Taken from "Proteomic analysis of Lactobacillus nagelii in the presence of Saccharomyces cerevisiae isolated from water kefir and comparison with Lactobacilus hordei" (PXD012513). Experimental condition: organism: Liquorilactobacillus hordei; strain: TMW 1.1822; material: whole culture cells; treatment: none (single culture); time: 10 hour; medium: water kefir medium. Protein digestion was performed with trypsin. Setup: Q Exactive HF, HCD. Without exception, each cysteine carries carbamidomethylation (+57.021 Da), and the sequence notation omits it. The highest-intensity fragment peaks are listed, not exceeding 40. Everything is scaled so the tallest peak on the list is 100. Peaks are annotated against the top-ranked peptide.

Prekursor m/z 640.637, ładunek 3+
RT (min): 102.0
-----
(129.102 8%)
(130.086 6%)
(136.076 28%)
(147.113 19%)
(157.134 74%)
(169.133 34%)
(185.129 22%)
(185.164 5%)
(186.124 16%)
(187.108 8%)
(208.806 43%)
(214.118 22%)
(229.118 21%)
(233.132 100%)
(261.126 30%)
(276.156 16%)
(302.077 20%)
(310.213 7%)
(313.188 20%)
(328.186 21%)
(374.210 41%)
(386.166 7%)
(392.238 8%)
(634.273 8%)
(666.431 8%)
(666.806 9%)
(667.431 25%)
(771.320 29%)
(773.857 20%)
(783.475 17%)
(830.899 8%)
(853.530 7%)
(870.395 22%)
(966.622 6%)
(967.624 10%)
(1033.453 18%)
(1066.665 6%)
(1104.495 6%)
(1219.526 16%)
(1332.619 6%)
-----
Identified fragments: y1 +K 147.113 | y2 +E 276.156 | y5 +NDE 634.273 | y6 +H 771.320 | y6²⁺ 386.166 | y7 +V 870.395 | y8 +Y 1033.453 | y9 +A 1104.495 | y10 +D 1219.526 | y11 +I 1332.619 | y11²⁺ 666.806 | y13²⁺ +DV 773.857 | b2 +M(+15.99)L 261.126 | b3 +L 374.210 | y1-H2O 129.102 | y1-NH3 130.086 | b3-CH4SO 310.213 | a2 233.132 | internal LD 229.118 | internal LDV 328.186 | Imm-Y 136.076
Top hit: M(+15.99)LLDVIDAYVHNDEEK, 99%
Modified residues: oxidation on M1; Formula: C83H130N20O30S; Calculated mass: 1918.8982 Da; Share of listed intensity explained: 55%; Bond coverage: 11 of 15; Protein: Phosphate-specific transport system accessory protein PhoU (BSQ49_08555, A0A3Q8CMB7); Protein positions: 130-145; Protein's organism: Liquorilactobacillus hordei